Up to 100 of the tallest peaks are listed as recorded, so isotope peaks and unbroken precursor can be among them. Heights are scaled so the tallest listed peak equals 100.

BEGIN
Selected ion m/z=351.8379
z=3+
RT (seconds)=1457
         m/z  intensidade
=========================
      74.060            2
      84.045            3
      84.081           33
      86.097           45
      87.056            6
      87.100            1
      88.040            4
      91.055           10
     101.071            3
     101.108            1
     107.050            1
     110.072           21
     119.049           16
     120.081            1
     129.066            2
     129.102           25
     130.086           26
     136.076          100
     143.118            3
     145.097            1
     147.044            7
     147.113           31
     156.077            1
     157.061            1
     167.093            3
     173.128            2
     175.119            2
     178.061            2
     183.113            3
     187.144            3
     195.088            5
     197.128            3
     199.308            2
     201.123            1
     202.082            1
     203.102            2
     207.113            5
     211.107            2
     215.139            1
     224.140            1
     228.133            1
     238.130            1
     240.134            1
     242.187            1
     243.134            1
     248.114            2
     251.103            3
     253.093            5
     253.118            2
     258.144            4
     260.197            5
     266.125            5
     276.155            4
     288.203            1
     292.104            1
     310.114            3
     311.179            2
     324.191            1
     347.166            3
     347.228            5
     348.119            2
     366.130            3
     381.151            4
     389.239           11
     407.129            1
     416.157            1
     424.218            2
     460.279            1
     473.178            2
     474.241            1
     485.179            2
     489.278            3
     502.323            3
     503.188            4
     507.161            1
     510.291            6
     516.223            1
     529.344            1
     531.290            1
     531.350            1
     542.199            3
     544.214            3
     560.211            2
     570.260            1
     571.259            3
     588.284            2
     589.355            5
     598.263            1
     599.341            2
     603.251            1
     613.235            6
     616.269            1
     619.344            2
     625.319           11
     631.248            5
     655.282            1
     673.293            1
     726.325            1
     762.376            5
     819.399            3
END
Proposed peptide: YAGHDYSLK
Est. probability: 0.99
PTMs: none | Theoretical neutral mass: 1052.4927 Da | Explained intensity: 71% | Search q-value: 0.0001 | Residues whose order the peaks leave open: Y1-A2
Annotation: 74.060 y1^2, 84.081 K-NH3 immonium, 86.097 L/I immonium, 87.100 L/I immonium M+1, 88.040 D immonium, 101.071 int(AG-CO), 101.108 K immonium, 110.072 H immonium, 129.066 int(AG), 129.102 y1-H2O, 130.086 y1-NH3, 136.076 Y immonium, 147.113 y1, 167.093 int(GH-CO), 173.128 int(SL-CO), 183.113 int(SL-H2O), 195.088 int(GH), 201.123 int(SL), 207.113 a2, 242.187 y2-H2O, 251.103 int(YS), 253.093 int(HD), 260.197 y2, 266.125 int(AGH), 310.114 int(GHD), 347.228 y3, 348.119 int(DYS-H2O), 366.130 int(DYS), 381.151 int(AGHD), 416.157 int(HDY), 473.178 int(GHDY), 503.188 int(HDYS), 510.291 y4, 516.223 a5, 544.214 b5, 625.319 y5, 762.376 y6, 819.399 y7

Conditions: Organism(s): Schistosoma mansoni. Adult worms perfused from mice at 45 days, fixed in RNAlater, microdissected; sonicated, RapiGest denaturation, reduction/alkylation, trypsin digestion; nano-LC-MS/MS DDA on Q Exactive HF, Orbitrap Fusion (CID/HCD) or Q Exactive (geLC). Recorded for this sample: material: esophageal fragment; time: adult, 45 days after mouse infection. The sample was digested using trypsin.